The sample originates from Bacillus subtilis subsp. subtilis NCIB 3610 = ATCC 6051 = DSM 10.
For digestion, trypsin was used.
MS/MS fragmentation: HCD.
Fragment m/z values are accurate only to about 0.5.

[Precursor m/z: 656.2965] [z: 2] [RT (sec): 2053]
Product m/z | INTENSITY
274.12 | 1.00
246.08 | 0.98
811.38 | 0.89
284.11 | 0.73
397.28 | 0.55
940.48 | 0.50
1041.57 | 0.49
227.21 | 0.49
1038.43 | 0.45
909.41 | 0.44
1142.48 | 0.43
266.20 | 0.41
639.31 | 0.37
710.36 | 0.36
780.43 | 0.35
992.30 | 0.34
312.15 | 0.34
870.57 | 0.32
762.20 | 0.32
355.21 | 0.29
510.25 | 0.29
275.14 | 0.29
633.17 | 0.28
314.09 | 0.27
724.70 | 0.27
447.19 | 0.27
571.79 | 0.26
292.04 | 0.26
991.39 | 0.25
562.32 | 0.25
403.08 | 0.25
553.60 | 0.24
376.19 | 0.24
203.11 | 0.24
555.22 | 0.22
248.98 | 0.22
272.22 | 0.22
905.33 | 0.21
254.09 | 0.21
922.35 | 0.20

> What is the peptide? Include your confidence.
SWEFEADATQK (prob. 99%)

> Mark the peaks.
y2+ at 275.14, y3+ at 376.19, y4+ at 447.19, y5+ at 562.32, y6+ at 633.17, y7+ at 762.20, y8+ at 909.41, y9+ at 1038.43, b2+ at 274.12, b3+ at 403.08, a2+ at 246.08

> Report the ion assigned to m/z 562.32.
The signal at m/z 562.32 is annotated y5+: the last 5 residues (DATQK), charge 1+.